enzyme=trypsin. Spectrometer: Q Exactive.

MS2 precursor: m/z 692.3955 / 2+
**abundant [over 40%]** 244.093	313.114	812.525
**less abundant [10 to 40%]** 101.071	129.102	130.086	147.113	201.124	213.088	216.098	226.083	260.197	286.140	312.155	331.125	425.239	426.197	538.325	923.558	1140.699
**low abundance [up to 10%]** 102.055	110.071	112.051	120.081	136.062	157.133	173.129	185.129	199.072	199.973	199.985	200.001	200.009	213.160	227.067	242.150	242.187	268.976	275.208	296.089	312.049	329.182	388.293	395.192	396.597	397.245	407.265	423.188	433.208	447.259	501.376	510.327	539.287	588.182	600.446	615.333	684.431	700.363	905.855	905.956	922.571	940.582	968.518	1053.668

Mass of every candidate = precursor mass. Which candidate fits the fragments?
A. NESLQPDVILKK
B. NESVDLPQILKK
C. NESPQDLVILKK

A. Matches (b and y ions) = 11 for A, 8 for B and 9 for C.

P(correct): 99%
Identified fragments: 101.071 -> imm Q, 102.055 -> imm E, 129.102 -> y(1)-18, 130.086 -> y(1)-17, 147.113 -> y(1), 173.129 -> internal SL-28, 201.124 -> internal SL, 213.088 -> internal PD, 213.160 -> internal VI, 216.098 -> a(2), 226.083 -> b(2)-18, 227.067 -> b(2)-17, 242.150 -> internal LQ, 242.187 -> internal LK, 244.093 -> b(2), 275.208 -> y(2), 312.155 -> internal PDV, 313.114 -> b(3)-18, 329.182 -> internal SLQ, 331.125 -> b(3), 388.293 -> y(3), 425.239 -> internal PDVI, 426.197 -> b(4)-18, 501.376 -> y(4), 538.325 -> internal PDVIL, 600.446 -> y(5), 812.525 -> y(7), 922.571 -> y(8)-18, 923.558 -> y(8)-17, 940.582 -> y(8), 1053.668 -> y(9), 1140.699 -> y(10)